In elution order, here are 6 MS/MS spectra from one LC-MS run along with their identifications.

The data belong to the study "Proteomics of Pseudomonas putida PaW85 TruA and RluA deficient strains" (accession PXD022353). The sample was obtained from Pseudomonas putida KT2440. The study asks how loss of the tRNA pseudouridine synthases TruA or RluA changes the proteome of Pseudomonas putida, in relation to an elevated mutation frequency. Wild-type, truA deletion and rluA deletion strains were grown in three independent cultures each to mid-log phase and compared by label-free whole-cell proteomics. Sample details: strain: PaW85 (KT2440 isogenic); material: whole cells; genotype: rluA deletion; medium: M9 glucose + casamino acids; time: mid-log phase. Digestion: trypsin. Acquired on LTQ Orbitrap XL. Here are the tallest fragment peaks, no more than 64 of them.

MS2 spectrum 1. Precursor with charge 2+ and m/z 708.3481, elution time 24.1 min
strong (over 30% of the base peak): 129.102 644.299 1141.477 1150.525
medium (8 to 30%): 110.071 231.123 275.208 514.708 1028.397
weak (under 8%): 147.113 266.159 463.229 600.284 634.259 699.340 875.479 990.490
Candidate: KHC[Carbamidomethyl]DC[Carbamidomethyl]GAQAIKK
Confidence: very high, 99%
Modified residues: carbamidomethylation on C3 and carbamidomethylation on C5 | Error: +0.5 ppm | Organism: Pseudomonas putida
Peak assignments: {"imm(H)": 110.071, "y1-H2O": 129.102, "y1": 147.113, "b2": 266.159, "y2": 275.208, "b9++": 514.708, "y11++": 644.299, "parent-H2O++": 699.340, "y8": 875.479, "y9": 990.490, "b9": 1028.397, "b10": 1141.477, "y10": 1150.525}

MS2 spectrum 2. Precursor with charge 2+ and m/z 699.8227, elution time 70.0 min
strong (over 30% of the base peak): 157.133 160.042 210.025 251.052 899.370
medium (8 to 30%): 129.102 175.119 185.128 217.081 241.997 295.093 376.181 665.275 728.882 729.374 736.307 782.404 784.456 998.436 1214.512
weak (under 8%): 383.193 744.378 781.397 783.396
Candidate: ALSEVYASSDGGDK
Confidence: high, 90%
Modified residues: none | Error: -0.1 ppm | Organism: Pseudomonas putida
Peak assignments: {"y1-H2O": 129.102, "a2": 157.133, "b2": 185.128, "y4": 376.181, "b4-H2O": 383.193, "y7": 665.275, "y8": 736.307, "y9": 899.370, "y10": 998.436, "y12": 1214.512}

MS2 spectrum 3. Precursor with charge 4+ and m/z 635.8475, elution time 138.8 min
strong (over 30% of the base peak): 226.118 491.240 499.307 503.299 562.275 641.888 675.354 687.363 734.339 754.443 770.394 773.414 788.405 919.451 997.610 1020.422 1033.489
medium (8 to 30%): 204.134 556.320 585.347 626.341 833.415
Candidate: RLQASMTMNPQLTAPIAKGDVIGK
Confidence: high, 90%
Modified residues: none | Error: -0.2 ppm | Organism: Pseudomonas putida
Peak assignments: {"y2": 204.134, "PQ internal": 226.118, "y10++": 499.307, "y15+++": 503.299, "b5": 556.320, "y12++": 585.347, "y13++": 641.888, "b6": 687.363, "y15++": 754.443, "b7-H2O": 770.394, "b7": 788.405, "b8": 919.451, "y10": 997.610, "b9": 1033.489}

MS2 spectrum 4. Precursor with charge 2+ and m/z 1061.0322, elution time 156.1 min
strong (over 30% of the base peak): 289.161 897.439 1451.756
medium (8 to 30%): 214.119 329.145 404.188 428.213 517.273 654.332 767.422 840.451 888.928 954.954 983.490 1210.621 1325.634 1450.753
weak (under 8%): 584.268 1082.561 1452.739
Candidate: VIDPNSGLDQVTDLHLDGGR
Confidence: high, 95%
Modified residues: none | Error: +0.0 ppm | Organism: Pseudomonas putida
Peak assignments: {"y3": 289.161, "y4": 404.188, "y5": 517.273, "PNSGLD internal": 584.268, "y6": 654.332, "y7": 767.422, "y17-NH3++": 888.928, "y17++": 897.439, "y18++": 954.954, "y9": 983.490, "y10": 1082.561, "y11": 1210.621, "y12": 1325.634}

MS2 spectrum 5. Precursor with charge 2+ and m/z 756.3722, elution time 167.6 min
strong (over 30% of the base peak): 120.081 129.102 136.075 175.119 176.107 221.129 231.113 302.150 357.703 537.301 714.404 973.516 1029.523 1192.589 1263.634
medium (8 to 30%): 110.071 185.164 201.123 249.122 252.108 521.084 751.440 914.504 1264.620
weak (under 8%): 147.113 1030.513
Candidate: FTAYDYTIYGGLK
Confidence: very high, 99%
Modified residues: none | Error: -3.0 ppm | Organism: Pseudomonas putida
Peak assignments: {"imm(F)": 120.081, "y1-H2O": 129.102, "imm(Y)": 136.075, "y1": 147.113, "a2": 221.129, "b2-H2O": 231.113, "b2": 249.122, "b3-H2O": 302.150, "y5": 537.301, "y7": 751.440, "y8": 914.504, "y9": 1029.523, "y10": 1192.589, "y11": 1263.634}

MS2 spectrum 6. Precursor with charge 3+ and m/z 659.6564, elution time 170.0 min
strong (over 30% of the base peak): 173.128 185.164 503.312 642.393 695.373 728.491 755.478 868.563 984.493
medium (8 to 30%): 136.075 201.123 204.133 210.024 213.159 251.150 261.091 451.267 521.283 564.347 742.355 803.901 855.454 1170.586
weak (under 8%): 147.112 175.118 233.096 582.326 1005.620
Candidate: VLSMGGDFSVELC[Carbamidomethyl]GGIHAK
Confidence: high, 90%
Modified residues: carbamidomethylation on C13 | Error: -1.1 ppm | Organism: Pseudomonas putida
Peak assignments: {"y1": 147.112, "a2": 185.164, "y2-NH3": 201.123, "b2": 213.159, "y4-NH3": 451.267, "y6": 582.326, "y7": 742.355, "y8": 855.454, "y9": 984.493, "y11": 1170.586}
Likely interfering peptide: TVLHLIPSGILR [z=2] - y1 175.118, b5 564.347, y6 642.393, y7 755.478, y8 868.563, y9 1005.620